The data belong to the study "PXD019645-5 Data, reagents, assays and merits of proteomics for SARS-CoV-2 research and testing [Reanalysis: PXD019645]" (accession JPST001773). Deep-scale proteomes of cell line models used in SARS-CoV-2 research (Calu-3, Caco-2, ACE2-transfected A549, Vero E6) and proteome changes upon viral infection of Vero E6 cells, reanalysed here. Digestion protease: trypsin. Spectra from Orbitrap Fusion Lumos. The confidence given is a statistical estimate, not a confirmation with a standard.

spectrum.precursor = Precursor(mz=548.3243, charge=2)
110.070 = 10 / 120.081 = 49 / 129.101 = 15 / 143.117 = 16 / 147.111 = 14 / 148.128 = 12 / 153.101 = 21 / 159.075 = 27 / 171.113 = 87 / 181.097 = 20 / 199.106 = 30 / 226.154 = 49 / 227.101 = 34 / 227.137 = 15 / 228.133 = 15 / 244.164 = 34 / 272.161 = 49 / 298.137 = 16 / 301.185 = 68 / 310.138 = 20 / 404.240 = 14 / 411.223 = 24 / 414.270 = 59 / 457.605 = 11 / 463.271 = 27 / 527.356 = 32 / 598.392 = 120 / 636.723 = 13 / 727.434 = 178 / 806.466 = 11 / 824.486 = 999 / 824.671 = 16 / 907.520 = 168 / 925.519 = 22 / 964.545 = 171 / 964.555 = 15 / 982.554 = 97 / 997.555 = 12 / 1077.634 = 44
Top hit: LGTPEALLGPK
Assignment confidence: 99%
Modified residues: none; Chemical formula: C50H86N12O15; Calculated mass: 1094.6336 Da; Backbone bonds with an ion: 10 of 10; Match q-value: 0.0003; Measured neutral mass: 1094.634 Da; Order not fixed by the main ion series: none
Peak annotations: {"129.10": "y1-H2O", "143.12": "a2", "147.11": "y1", "153.10": "b2-H2O", "159.08": "internal GT", "171.11": "b2", "181.10": "internal TP-H2O", "199.11": "internal TP", "226.15": "y2-H2O", "227.10": "internal PE", "227.14": "y2-NH3", "244.16": "y2", "272.16": "b3", "298.14": "internal PEA", "301.19": "y3", "411.22": "internal PEAL", "414.27": "y4", "463.27": "y9 2+", "527.36": "y5", "598.39": "y6", "727.43": "y7", "806.47": "y8-H2O", "824.49": "y8", "907.52": "y9-H2O", "964.55": "y10-H2O", "982.55": "y10"}